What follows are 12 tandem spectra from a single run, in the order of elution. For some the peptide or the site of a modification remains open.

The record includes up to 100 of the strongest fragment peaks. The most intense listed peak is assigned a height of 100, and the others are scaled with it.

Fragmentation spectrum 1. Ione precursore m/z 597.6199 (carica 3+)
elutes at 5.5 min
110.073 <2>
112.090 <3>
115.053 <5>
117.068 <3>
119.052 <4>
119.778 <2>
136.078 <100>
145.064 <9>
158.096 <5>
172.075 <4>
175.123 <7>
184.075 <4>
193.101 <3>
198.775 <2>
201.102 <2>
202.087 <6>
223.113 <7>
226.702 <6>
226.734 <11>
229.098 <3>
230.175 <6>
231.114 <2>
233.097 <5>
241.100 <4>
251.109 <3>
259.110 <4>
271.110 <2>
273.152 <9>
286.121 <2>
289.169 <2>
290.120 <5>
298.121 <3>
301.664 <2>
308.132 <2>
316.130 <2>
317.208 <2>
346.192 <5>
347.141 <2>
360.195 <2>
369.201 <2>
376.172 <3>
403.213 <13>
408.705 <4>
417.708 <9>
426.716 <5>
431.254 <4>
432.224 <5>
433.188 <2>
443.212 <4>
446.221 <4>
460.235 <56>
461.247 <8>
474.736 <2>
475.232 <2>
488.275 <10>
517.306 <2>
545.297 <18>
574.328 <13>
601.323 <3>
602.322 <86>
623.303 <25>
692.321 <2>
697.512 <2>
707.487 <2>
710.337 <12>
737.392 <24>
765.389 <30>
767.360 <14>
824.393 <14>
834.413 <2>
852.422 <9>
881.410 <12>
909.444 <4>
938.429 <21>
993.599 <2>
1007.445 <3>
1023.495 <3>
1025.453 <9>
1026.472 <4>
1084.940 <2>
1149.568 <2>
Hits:
* [TMT6plex]-SGGGGGYSGGGGSYGGGGGR with an M+1 precursor (confidence 99%)
Bond coverage: 17 of 19
Precursor neutral mass: 1789.838 Da (M+1 peak)
Matched peaks: 112.090: imm R-NH3; 115.053: int GG; 117.068: int SG-CO; 136.078: imm Y; 145.064: int SG; 158.096: y1-NH3+; 172.075: int GGG; 175.123: y1+; 184.075: int SGG-H2O; 202.087: int SGG; 223.113: int YS-CO; 229.098: int GGGG; 230.175: tag ion; 233.097: int YS-H2O; 251.109: int YS; 259.110: int SGGG; 289.169: y3+; 290.120: int GYS-H2O; 308.132: int GYS; 317.208: b1+; 346.192: y4+; 403.213: y5+; 431.254: b3+; 443.212: y6-NH3+; 460.235: y6+; 488.275: b4+; 517.306: a5+; 545.297: b5+; 574.328: a6+; 602.322: b6+; 623.303: y7+; 692.321: y8-H2O+; 710.337: y8+; 737.392: a7+; 765.389: b7+; 767.360: y9+; 824.393: y10+; 834.413: b8-H2O+; 852.422: b8+; 881.410: y11+; 909.444: b9+; 938.429: y12+; 1007.445: y13-H2O+; 1023.495: b11+; 1025.453: y13+; 1026.472: y13+ isotope

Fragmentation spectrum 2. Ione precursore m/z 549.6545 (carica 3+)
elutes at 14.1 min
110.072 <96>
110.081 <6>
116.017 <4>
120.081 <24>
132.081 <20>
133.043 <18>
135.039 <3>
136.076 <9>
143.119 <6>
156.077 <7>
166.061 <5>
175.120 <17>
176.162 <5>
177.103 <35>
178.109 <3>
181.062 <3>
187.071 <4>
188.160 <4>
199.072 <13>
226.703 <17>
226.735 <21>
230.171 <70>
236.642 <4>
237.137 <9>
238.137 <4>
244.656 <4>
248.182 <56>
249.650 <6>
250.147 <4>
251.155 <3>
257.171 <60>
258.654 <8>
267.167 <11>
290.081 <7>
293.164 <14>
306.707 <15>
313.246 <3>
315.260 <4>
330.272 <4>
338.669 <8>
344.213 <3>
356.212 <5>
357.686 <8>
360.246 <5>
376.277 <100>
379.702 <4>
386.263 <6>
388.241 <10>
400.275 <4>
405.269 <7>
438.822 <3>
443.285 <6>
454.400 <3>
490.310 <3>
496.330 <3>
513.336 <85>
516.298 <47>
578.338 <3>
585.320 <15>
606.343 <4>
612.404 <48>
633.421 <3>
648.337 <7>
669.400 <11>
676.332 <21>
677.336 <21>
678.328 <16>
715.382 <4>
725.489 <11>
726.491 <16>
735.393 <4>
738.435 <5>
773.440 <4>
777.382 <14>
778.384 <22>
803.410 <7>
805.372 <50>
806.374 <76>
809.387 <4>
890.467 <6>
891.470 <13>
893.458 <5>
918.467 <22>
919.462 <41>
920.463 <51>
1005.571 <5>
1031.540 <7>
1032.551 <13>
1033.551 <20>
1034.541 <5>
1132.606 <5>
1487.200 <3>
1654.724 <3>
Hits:
* [TMT6plex]-GTQC[Carbamidomethyl]ELITHK[TMT6plex] with an M+2 precursor (confidence 99%)
Bond coverage: 8 of 9
Precursor neutral mass: 1645.942 Da (M+2 peak)
Matched peaks: 110.072: imm H; 133.043: imm C(cam); 230.171: tag ion; 257.171: y2++; 360.246: a2+; 376.277: y1+; 388.241: b2+; 513.336: y2+; 516.298: b3+; 648.337: a4+; 676.332: b4+; 677.336: b4+ isotope; 678.328: b4+ 2nd isotope; 777.382: a5+; 778.384: a5+ isotope; 805.372: b5+; 806.374: b5+ isotope; 890.467: a6+; 891.470: a6+ isotope; 918.467: b6+; 919.462: b6+ isotope; 920.463: b6+ 2nd isotope; 1031.540: b7+; 1032.551: b7+ isotope; 1033.551: b7+ 2nd isotope; 1034.541: b7+ 3rd isotope; 1132.606: b8+

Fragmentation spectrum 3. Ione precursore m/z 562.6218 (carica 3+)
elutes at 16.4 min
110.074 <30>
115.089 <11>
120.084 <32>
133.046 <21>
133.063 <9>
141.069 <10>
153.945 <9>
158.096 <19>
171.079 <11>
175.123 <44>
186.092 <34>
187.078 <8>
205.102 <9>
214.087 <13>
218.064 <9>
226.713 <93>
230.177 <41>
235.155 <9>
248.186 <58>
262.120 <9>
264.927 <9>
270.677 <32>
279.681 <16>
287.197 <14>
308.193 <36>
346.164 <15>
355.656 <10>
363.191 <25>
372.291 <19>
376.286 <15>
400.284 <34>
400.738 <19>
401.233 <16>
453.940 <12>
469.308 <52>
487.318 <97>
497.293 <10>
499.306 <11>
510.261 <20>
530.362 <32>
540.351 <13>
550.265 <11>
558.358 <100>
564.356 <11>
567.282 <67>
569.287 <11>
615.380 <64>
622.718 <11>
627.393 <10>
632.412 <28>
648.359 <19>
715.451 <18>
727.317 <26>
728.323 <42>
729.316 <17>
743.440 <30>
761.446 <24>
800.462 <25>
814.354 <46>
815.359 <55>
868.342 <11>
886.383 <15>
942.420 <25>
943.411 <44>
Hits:
* [TMT6plex]-GISAGQGASC[Carbamidomethyl]GFGMR with an M+1 precursor (confidence 99%)
Bond coverage: 13 of 14
Precursor neutral mass: 1684.844 Da (M+1 peak)
Matched peaks: 120.084: imm F; 133.046: imm C(cam); 158.096: y1-NH3+; 175.123: y1+; 186.092: int GQ; 205.102: int GF; 218.064: int C[Carbamidomethyl]G; 230.177: tag ion; 262.120: int GFG; 287.197: b1+; 346.164: y3-NH3+; 363.191: y3+; 372.291: a2+; 400.284: b2+; 469.308: b3-H2O+; 487.318: b3+; 510.261: y4+; 530.362: a4+; 540.351: b4-H2O+; 558.358: b4+; 567.282: y5+; 615.380: b5+; 715.451: a6+; 727.317: y6+; 728.323: y6+ isotope; 729.316: y6+ 2nd isotope; 743.440: b6+; 800.462: b7+; 814.354: y7+; 815.359: y7+ isotope; 942.420: y9+; 943.411: y9+ isotope

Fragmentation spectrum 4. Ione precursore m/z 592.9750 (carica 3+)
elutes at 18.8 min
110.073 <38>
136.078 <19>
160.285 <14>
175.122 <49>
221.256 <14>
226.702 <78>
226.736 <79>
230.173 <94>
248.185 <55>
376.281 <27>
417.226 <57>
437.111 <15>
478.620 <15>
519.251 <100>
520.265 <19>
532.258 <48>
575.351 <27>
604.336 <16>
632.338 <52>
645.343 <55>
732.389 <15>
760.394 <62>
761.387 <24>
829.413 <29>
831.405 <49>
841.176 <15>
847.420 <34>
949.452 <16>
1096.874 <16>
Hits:
* [TMT6plex]-C[Carbamidomethyl]ELQSVADLN[Deamidated]NQR (confidence 95%)
Bond coverage: 9 of 12
Precursor neutral mass: 1775.903 Da
Matched peaks: 175.122: y1+; 230.173: tag ion; 417.226: y3+; 519.251: b2+; 532.258: y4+; 604.336: a3+; 632.338: b3+; 645.343: y5+; 760.394: b4+; 761.387: b4+ isotope; 829.413: b5-H2O+; 831.405: y7+; 847.420: b5+

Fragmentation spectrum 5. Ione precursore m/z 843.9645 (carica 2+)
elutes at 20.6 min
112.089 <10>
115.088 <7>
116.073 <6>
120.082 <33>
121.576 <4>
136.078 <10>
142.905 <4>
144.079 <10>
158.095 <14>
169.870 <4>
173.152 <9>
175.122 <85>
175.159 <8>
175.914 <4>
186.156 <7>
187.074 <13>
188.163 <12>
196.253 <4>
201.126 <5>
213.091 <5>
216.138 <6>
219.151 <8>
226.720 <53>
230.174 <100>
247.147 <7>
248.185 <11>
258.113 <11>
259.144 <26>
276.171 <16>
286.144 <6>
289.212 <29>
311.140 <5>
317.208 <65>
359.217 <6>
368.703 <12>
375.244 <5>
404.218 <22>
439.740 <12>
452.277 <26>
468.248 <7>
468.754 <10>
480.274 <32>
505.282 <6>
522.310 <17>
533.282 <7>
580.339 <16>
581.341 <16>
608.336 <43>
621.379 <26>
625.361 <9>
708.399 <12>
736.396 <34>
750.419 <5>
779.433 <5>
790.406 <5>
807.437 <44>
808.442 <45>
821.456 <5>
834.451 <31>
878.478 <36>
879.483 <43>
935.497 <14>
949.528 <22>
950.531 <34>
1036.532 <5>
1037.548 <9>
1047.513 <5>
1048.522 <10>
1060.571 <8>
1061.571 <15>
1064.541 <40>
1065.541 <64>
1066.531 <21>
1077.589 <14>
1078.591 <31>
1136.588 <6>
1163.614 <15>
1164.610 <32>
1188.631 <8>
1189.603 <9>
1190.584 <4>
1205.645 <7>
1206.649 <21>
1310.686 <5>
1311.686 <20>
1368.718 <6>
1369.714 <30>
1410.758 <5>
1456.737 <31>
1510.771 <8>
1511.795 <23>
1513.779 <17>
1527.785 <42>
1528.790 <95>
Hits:
* [TMT6plex]-SYQQAAGEVFVTR with an M+2 precursor (confidence 99%)
Bond coverage: 12 of 12
Precursor neutral mass: 1685.914 Da (M+2 peak)
Matched peaks: 112.089: imm R-NH3; 120.082: imm F; 136.078: imm Y; 158.095: y1-NH3+; 175.122: y1+; 187.074: int GE; 201.126: int VT; 219.151: int VF-CO; 230.174: tag ion; 247.147: int VF; 258.113: int AGE; 259.144: y2-NH3+; 276.171: y2+; 286.144: int GEV; 289.212: a1+; 317.208: b1+; 375.244: y3+; 439.740: y8++; 452.277: a2+; 480.274: b2+; 505.282: y4-NH3+; 522.310: y4+; 580.339: a3+; 581.341: a3+ isotope; 608.336: b3+; 621.379: y5+; 708.399: a4+; 736.396: b4+; 750.419: y6+; 779.433: a5+; 790.406: b5-NH3+; 807.437: b5+; 808.442: b5+ isotope; 834.451: p-NH3++; 878.478: b6+; 879.483: b6+ isotope; 935.497: b7+; 949.528: y9+; 950.531: y9+ isotope; 1036.532: a8+; 1037.548: a8+ isotope; 1047.513: b8-NH3+; 1048.522: b8-NH3+ isotope; 1060.571: y10-NH3+; 1061.571: y10-NH3+ isotope; 1064.541: b8+; 1065.541: b8+ isotope; 1066.531: b8+ 2nd isotope; 1077.589: y10+; 1078.591: y10+ isotope; 1163.614: b9+; 1164.610: b9+ isotope; 1188.631: y11-NH3+; 1205.645: y11+; 1206.649: y11+ isotope; 1310.686: b10+; 1311.686: b10+ isotope; 1368.718: y12+; 1369.714: y12+ isotope

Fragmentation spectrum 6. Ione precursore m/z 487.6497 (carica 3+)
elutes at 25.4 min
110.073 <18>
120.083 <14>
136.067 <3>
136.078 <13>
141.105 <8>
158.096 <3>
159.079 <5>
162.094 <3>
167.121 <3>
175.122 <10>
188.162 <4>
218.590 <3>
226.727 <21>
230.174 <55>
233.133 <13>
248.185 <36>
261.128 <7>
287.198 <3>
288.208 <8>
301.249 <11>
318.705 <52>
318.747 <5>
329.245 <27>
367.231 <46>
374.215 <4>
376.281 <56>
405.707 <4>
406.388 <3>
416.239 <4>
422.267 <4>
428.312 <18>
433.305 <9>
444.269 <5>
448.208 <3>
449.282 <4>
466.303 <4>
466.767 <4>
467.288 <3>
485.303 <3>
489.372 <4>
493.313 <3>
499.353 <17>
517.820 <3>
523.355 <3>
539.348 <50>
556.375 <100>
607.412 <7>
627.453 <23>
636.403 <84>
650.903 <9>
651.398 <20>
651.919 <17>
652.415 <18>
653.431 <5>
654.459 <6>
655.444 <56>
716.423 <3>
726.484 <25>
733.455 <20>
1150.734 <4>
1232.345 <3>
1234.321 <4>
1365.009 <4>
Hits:
* [TMT6plex]-VVAGVAPPYK[TMT6plex] with an M+2 precursor (confidence 99%)
Bond coverage: 9 of 9
Precursor neutral mass: 1459.927 Da (M+2 peak)
Matched peaks: 136.078: imm Y; 230.174: tag ion; 233.133: int PY-CO; 261.128: int PY; 301.249: a1+; 318.705: y3++; 329.245: b1+; 367.231: y4++; 376.281: y1+; 428.312: b2+; 499.353: b3+; 539.348: y2+; 556.375: b4+; 627.453: a5+; 636.403: y3+; 655.444: b5+; 716.423: y4-NH3+; 726.484: b6+; 733.455: y4+

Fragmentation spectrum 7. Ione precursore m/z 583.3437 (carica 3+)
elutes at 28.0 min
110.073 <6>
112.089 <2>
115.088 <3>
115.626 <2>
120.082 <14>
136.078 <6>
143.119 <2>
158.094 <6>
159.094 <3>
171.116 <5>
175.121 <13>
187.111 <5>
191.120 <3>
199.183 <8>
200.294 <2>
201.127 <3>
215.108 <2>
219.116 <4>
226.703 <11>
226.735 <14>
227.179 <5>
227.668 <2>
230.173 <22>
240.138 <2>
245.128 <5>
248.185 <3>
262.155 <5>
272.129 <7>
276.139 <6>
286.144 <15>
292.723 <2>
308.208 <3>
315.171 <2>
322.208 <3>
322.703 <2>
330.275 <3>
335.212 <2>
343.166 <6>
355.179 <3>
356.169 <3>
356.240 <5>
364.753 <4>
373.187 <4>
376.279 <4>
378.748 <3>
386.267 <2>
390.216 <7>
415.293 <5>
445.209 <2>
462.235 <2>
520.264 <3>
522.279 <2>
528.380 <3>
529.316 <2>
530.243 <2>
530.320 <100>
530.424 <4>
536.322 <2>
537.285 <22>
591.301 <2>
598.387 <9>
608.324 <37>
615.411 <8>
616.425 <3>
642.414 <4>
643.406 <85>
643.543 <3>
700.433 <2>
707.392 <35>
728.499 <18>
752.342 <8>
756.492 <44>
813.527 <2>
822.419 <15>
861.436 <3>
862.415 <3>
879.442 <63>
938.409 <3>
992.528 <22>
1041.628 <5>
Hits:
* K[TMT6plex]GDLLLGDVAFQSR (confidence 95%)
* [TMT6plex]-KGDLLLGDVAFQSR (confidence 5%)
These differ only in where the modification sits.
Bond coverage: 12 of 13
Precursor neutral mass: 1747.009 Da
Matched peaks (best match): 112.089: imm R-NH3; 120.082: imm F; 143.119: int LG-CO; 158.094: y1-NH3+; 171.116: int LG; 175.121: y1+; 187.111: int DV-CO; 191.120: int AF-CO; 199.183: int LL-CO; 215.108: int DV; 219.116: int AF; 227.179: int LL; 230.173: tag ion; 245.128: y2-NH3+; 262.155: y2+; 272.129: int GDV; 276.139: int FQ; 286.144: int GDL; 322.208: b4++; 330.275: a1+; 343.166: int GDVA; 373.187: y3-NH3+; 378.748: b5++; 390.216: y3+; 415.293: b2+; 520.264: y4-NH3+; 530.320: b3+; 537.285: y4+; 591.301: y5-NH3+; 608.324: y5+; 615.411: a4+; 616.425: a4+ isotope; 643.406: b4+; 707.392: y6+; 728.499: a5+; 756.492: b5+; 822.419: y7+; 861.436: y8-H2O+; 862.415: y8-NH3+; 879.442: y8+; 992.528: y9+; 1041.628: b8+

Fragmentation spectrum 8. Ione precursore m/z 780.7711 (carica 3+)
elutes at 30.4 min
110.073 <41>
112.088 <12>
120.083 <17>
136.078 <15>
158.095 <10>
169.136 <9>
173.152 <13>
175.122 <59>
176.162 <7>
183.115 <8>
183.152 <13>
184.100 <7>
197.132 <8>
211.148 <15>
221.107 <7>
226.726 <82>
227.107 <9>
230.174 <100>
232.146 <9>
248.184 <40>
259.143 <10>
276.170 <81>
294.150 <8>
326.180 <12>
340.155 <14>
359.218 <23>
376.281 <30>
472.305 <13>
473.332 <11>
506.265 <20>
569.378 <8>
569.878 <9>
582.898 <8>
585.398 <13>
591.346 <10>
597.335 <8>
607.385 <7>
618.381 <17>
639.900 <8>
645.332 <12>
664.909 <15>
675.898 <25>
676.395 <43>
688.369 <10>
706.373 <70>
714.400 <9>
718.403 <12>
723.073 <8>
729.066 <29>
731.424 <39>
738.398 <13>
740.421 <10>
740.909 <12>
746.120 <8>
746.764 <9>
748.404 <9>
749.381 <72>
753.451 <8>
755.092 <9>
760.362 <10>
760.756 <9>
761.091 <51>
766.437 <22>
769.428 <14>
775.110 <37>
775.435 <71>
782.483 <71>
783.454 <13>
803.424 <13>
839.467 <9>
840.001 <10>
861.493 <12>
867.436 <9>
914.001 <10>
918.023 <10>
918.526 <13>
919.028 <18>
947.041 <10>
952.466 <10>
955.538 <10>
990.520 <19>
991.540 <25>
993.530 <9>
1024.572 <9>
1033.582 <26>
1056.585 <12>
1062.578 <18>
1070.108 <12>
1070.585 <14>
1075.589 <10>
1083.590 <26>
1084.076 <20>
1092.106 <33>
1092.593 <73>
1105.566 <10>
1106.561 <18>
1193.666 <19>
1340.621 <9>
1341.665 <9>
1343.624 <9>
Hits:
* [TMT6plex]-ELLVGK[TMT6plex]DDELLETETR + a sodium ion in place of a proton (+21.982 Da) (site open) (confidence 90%)
Precursor neutral mass: 2339.291 Da
Matched peaks: 112.088: imm R-NH3; 158.095: y1-NH3+; 175.122: y1+; 230.174: tag ion; 259.143: y2-NH3+; 276.170: y2+; 359.218: b1+; 472.305: b2+; 506.265: y4+; 585.398: b3+; 618.381: b7++; 675.898: b8++; 731.424: b9-H2O++; 740.421: b9++; 748.404: y6+; 775.110: p-NH3+++; 775.435: p-NH3+++ isotope; 861.493: y7+; 918.023: b12++; 918.526: b12++ isotope; 919.028: b12++ 2nd isotope; 990.520: y8+; 991.540: y15++; 1024.572: b14-NH3++; 1083.590: b15++; 1084.076: b15++ isotope; 1105.566: y9+

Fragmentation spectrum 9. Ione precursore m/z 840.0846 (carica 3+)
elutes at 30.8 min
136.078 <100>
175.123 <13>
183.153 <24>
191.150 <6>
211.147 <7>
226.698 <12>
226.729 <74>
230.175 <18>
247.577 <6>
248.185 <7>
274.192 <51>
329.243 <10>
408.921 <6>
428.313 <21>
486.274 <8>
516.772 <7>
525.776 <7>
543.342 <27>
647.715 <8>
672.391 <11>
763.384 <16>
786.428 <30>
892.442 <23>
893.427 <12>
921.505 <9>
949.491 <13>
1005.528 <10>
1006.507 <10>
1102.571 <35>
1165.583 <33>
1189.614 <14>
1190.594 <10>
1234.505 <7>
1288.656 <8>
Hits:
* [TMT6plex]-VVN[Deamidated]EGGYTDYSPIEYNPDVR with an M+1 precursor (confidence 90%)
Bond coverage: 15 of 19
Precursor neutral mass: 2517.232 Da (M+1 peak)
Matched peaks: 136.078: imm Y; 175.123: y1+; 183.153: int PI-CO; 211.147: int PI; 230.175: tag ion; 274.192: y2+; 329.243: b1+; 428.313: b2+; 486.274: y4+; 543.342: b3+; 672.391: b4+; 763.384: y6+; 786.428: b6+; 892.442: y7+; 921.505: a7+; 949.491: b7+; 1005.528: y8+; 1102.571: y9+; 1165.583: b9+; 1189.614: y10+

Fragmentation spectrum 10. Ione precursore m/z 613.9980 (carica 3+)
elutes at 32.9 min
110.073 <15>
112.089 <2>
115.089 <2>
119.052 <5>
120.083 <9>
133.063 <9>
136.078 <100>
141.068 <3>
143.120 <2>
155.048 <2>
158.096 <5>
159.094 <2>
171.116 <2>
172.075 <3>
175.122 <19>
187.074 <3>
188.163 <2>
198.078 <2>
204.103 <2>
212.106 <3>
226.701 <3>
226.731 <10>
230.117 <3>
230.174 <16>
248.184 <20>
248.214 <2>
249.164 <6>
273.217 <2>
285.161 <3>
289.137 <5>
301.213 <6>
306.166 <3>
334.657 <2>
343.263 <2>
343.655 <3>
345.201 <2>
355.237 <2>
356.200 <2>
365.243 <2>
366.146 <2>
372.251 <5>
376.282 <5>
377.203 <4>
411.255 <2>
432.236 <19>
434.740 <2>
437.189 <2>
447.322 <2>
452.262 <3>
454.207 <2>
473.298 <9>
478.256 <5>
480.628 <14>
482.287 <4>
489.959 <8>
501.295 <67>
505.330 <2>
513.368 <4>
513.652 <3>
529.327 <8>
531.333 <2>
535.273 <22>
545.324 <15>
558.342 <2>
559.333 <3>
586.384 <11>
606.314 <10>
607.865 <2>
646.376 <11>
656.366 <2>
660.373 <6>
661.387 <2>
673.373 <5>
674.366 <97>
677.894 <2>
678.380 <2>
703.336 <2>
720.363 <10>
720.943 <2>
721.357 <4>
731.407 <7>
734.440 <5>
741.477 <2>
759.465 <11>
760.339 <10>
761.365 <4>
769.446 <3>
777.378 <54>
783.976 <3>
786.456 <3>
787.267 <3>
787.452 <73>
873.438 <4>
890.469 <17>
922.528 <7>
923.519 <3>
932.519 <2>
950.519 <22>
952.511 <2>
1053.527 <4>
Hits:
* [TMT6plex]-SDIELYLGNAGTAMR (confidence 99%)
Bond coverage: 13 of 14
Precursor neutral mass: 1838.972 Da
Matched peaks: 112.089: imm R-NH3; 136.078: imm Y; 143.120: int LG-CO; 158.096: y1-NH3+; 171.116: int LG; 172.075: int GN; 175.122: y1+; 212.106: int AGT-H2O; 230.117: int AGT; 230.174: tag ion; 285.161: int LGN; 289.137: y2-NH3+; 306.166: y2+; 356.200: int LGNA; 377.203: y3+; 432.236: b2+; 478.256: y4+; 535.273: y5+; 545.324: b3+; 606.314: y6+; 646.376: a4+; 656.366: b4-H2O+; 674.366: b4+; 703.336: y7-NH3+; 720.363: y7+; 721.357: y7+ isotope; 759.465: a5+; 769.446: b5-H2O+; 777.378: y8+; 787.452: b5+; 873.438: y9-NH3+; 890.469: y9+; 922.528: a6+; 923.519: a6+ isotope; 932.519: b6-H2O+; 950.519: b6+; 1053.527: y10+

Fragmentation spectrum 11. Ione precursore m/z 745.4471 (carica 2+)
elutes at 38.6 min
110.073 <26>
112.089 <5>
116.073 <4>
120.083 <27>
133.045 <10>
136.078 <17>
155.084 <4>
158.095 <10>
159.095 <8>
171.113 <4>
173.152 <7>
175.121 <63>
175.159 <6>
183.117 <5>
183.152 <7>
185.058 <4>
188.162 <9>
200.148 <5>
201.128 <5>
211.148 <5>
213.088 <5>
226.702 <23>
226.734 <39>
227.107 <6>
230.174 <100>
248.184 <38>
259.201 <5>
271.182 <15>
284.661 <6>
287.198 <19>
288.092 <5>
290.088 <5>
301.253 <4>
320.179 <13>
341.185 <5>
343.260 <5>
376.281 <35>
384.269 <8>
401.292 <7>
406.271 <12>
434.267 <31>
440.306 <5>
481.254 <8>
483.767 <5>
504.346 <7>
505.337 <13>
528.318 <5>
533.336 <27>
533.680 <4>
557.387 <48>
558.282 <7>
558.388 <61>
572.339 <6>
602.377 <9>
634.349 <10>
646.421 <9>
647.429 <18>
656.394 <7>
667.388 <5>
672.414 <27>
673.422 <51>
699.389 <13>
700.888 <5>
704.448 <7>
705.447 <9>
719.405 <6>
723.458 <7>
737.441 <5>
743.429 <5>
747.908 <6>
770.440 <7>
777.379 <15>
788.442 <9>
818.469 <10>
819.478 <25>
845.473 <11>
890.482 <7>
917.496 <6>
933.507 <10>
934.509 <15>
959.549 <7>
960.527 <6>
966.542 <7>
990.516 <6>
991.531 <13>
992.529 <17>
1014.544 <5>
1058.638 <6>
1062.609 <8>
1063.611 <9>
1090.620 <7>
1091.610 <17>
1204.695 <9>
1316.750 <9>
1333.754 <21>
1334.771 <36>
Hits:
* [TMT6plex]-GFVLGN[Deamidated]DGVLLR (confidence 95%)
Bond coverage: 9 of 11
Precursor neutral mass: 1488.880 Da
Matched peaks: 112.089: imm R-NH3; 120.083: imm F; 158.095: y1-NH3+; 175.121: y1+; 230.174: tag ion; 259.201: a1+; 271.182: y2-NH3+; 287.198: b1+; 288.092: int GN[Deamidated]D; 384.269: y3-NH3+; 401.292: y3+; 406.271: a2+; 434.267: b2+; 505.337: a3+; 533.336: b3+; 557.387: y5+; 646.421: b4+; 672.414: y6+; 818.469: b6+; 933.507: b7+; 990.516: b8+

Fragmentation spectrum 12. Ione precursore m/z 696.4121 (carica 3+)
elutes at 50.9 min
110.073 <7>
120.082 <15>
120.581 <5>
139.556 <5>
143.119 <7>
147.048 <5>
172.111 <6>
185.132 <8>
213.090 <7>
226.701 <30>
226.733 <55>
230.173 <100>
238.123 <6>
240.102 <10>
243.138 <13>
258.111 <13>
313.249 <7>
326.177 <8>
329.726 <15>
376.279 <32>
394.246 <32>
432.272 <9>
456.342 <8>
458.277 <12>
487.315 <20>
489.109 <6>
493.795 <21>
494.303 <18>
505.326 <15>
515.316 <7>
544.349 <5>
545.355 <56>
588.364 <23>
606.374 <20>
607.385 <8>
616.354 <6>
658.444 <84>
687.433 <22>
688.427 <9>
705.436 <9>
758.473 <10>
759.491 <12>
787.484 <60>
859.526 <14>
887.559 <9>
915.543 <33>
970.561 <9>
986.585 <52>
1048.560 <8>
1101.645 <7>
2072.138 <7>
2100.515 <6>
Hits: none found
Precursor neutral mass: 2086.214 Da

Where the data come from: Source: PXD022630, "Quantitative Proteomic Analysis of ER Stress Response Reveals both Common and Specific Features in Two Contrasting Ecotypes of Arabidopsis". Organism of origin: Arabidopsis thaliana. The study compares the proteome response to endoplasmic reticulum stress, induced by tunicamycin, in seedlings of two Arabidopsis ecotypes (Col and Ler) differing in stress sensitivity, with a bzip28 bzip60 double mutant in the Col background as a further control. Untreated and treated seedlings were analysed in three biological replicates using TMT isobaric labelling, so each run holds a mix of conditions. Whole 9-day-old seedlings treated 12 h with 5 µg/mL tunicamycin or untreated; urea lysis, TCA precipitation, trypsin digestion, TMT labelling, high-pH reverse-phase fractionation, nanoLC-MS/MS on Q Exactive Plus. Experimental condition: material: whole seedlings. Cleavage enzyme: trypsin. The fragments were produced by HCD.